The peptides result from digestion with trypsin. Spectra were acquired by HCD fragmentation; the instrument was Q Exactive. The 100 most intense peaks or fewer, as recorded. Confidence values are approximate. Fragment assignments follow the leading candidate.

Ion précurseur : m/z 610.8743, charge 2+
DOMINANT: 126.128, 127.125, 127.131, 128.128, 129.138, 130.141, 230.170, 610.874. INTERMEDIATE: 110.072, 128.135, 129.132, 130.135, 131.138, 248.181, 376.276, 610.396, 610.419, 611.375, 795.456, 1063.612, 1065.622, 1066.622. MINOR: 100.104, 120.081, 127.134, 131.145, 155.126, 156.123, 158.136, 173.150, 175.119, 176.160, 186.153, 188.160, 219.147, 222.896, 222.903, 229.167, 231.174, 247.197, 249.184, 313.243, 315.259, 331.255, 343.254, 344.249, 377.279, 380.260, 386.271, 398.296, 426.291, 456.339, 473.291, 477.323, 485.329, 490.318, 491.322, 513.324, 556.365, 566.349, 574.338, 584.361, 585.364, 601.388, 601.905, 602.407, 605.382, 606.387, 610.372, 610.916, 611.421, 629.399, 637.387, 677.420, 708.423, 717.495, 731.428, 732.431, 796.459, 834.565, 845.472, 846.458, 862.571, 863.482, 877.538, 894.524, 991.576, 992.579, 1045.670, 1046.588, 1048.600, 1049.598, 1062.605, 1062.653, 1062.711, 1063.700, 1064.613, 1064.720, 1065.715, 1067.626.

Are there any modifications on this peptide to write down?
Yes. The peptide carries the following: a TMT 6/10/11-plex tag on the N-terminus and a TMT 6/10/11-plex tag on K7.

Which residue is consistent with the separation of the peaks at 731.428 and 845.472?
Gap of 114.044 observed, consistent with residue mass 114.043 for asparagine (N).

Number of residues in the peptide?
It has 7 residues.

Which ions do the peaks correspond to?
F immonium	120.081
reporter ion	126.128
reporter ion	127.125
reporter ion	127.131
reporter ion	127.134
reporter ion	128.128
reporter ion	128.135
reporter ion	129.132
reporter ion	129.138
reporter ion	130.135
reporter ion	130.141
reporter ion	131.138
reporter ion	131.145
tag ion	230.170
tag ion 13C	231.174
y1	376.276
y1 13C	377.279
a2	398.296
b2	426.291
y2-NH3	473.291
a3	485.329
y2	490.318
y2 13C	491.322
b3	513.324
a4	556.365
b4-H2O	566.349
b4	584.361
b4 13C	585.364
precursor^2	610.874
precursor^2 13C	611.375
y3	637.387
y4	708.423
b5	731.428
b5 13C	732.431
y5	795.456
y5 13C	796.459
b6	845.472
y6	894.524

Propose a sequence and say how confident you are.
[TMT6plex]-PVSAFNK[TMT6plex], 99%

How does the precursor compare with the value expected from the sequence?
m/z (calc) = 610.8738; error = +0.8 ppm.

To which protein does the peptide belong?
Myosin-binding protein C, cardiac-type (Mybpc3, O70468), residues 8 to 14.

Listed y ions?
y1, y2, y3, y4, y5 and y6.

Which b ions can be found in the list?
b2, b3, b4, b5 and b6.